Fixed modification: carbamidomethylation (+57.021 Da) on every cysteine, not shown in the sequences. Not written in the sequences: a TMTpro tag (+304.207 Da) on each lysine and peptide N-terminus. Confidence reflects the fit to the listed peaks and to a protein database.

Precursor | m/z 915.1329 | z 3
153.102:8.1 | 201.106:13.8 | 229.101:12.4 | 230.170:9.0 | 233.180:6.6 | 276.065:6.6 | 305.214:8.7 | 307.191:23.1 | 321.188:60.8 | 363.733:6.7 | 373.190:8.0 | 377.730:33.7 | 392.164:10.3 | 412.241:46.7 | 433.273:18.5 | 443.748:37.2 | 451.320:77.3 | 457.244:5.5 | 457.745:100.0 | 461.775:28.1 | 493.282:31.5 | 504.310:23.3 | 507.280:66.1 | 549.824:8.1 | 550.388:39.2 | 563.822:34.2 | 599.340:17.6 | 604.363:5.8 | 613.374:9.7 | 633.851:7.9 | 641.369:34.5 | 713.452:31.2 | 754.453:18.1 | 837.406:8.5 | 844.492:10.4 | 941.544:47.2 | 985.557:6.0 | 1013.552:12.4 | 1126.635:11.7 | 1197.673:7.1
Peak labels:
451.320 y1
550.388 y2
713.452 y3
844.492 y4
941.544 y5
433.273 b1
504.310 b2
641.369 b3
321.188 b3++
754.453 b4
377.730 b4++
457.745 b5++
1013.552 b6
507.280 b6++
1126.635 b7
563.822 b7++
1197.673 b8
599.340 b8++
837.406 b12++
633.851 b9-H2O++
613.374 a3
985.557 a6
201.106 internal PM-CO
229.101 internal PM
276.065 internal CD
373.190 internal LCV
392.164 internal PMY
305.214 whole tag
Best match: QAHLCVLASNCDEPMYVK
How sure: 99%
Calculated monoisotopic mass: 2742.3789 Da
Precursor error: -0.7 ppm
Intensity explained: 77%
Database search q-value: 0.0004
Residues whose order the peaks leave open: S9-D12

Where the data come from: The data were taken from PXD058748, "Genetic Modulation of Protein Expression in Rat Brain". The sample was prepared from Rattus norvegicus. Sample details: material: whole brain. Digestion: trypsin. Fragmentation was carried out by HCD, with Orbitrap Fusion as the instrument.